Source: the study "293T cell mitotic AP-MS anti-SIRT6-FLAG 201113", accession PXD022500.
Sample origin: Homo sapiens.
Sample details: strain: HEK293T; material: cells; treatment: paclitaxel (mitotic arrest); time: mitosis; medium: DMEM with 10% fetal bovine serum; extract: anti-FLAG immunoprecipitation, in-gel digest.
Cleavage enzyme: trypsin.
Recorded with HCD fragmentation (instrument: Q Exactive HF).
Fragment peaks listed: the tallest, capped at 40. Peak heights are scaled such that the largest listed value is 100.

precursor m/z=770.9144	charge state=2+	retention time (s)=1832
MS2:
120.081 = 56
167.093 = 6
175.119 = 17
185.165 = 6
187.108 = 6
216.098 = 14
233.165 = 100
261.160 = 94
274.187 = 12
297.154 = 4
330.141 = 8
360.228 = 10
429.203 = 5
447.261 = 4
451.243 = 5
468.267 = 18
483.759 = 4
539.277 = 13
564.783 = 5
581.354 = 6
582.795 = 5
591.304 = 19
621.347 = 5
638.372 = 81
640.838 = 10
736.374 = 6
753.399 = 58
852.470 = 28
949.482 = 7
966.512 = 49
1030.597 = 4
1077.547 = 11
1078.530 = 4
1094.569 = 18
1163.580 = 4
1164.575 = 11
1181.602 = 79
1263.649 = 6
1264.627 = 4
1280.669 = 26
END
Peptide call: FLVSQNVDGLH[Carbamidomethyl]VR (highly likely)
Formula: C68H109N21O20 | Monoisotopic mass: 1539.8158 Da | Mass error: -1.0 ppm | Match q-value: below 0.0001 | From protein: NAD-dependent protein deacylase sirtuin-6 (SIRT6, Q8N6T7) | Protein positions: 109-121 | Species: Homo sapiens
Ion assignments: 120.08 [imm. F]; 175.12 [y1]; 187.11 [int VS]; 216.10 [int SQ]; 233.17 [a2]; 261.16 [b2]; 274.19 [y2]; 330.14 [int SQN]; 360.23 [b3]; 447.26 [b4]; 451.24 [y3-NH3]; 468.27 [y3]; 483.76 [y8^2]; 539.28 [y9-NH3^2]; 581.35 [y4]; 582.80 [y10-NH3^2]; 591.30 [y10^2]; 621.35 [y5-NH3]; 638.37 [y5]; 640.84 [y11^2]; 736.37 [y6-NH3]; 753.40 [y6]; 852.47 [y7]; 949.48 [y8-NH3]; 966.51 [y8]; 1077.55 [y9-NH3]; 1094.57 [y9]; 1164.58 [y10-NH3]; 1181.60 [y10]; 1263.65 [y11-NH3]; 1280.67 [y11]